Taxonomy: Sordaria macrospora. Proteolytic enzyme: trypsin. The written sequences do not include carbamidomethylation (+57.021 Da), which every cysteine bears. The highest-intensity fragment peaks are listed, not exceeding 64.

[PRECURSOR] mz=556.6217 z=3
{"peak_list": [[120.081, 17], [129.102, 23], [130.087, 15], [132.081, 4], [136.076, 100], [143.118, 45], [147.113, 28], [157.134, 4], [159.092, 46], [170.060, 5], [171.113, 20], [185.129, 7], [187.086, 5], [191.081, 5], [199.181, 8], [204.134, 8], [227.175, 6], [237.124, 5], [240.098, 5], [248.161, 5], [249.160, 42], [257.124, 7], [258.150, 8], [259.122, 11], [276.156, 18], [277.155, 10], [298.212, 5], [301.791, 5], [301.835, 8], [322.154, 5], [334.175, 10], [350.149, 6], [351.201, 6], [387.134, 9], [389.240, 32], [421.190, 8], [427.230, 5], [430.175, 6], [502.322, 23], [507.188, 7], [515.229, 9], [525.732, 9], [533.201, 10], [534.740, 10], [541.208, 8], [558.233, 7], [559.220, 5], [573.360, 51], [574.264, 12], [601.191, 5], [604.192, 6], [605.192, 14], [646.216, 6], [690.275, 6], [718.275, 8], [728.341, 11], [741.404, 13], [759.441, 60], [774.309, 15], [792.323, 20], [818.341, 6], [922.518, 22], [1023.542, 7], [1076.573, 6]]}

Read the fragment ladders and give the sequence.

The precursor ion at m/z 556.6217 carries charge 3+, so its neutral mass is 1666.843 Da.

y ions: C-terminus first, starting mass water plus a proton (19.018):
y1 147.113: +128.095 = K
y2 276.156: +129.043 = E
y3 389.240: +113.084 = L/I
y4 502.322: +113.082 = L/I
y5 573.360: +71.038 = A
y6 759.441: +186.081 = W
y8 1023.542: +264.101 = possibly T + Y
Step from the final y ion to the whole peptide (MH+): 644.31 = an unresolved gap

Here is the b series, read from the N-terminus and starting from a proton (1.007):
b2 171.113: +170.106 = possibly A + V, or G + L/I
b4 427.230: +256.117 = tentatively Q + Q
b5 574.264: +147.034 = M(+15.99)

Given the precursor mass, the b ion at 574.264 and the y ion at 1023.542 break bonds that are 71.05 apart: A

Reading, N- to C-terminus: [170.106][256.117]M(+15.99)A[264.101]WALLEK (unresolved stretches are given as masses). Mass does not tell L from I, so L stands for either.

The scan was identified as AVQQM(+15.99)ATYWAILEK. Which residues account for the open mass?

Gap 170.106 -> AV (170.106)
Gap 256.117 -> QQ (256.117)
Gap 264.101 -> TY (264.111)
Total: 1666.839 Da calculated, 1666.843 Da from the precursor.

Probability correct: 0.99
Fragment assignments: 147.113 y1; 276.156 y2; 389.240 y3; 502.322 y4; 573.360 y5; 759.441 y6; 1023.542 y8; 171.113 b2; 427.230 b4; 574.264 b5; 129.102 y1-H2O; 130.087 y1-NH3; 1076.573 y9-H2O; 728.341 b7-H2O; 143.118 a2; 157.134 internal AI-CO; 185.129 internal AI; 199.181 internal IL-CO; 227.175 internal IL; 257.124 internal QQ; 298.212 internal AIL; 322.154 internal YW-CO; 350.149 internal YW; 421.190 internal YWA; 136.076 imm. Y; 159.092 imm. W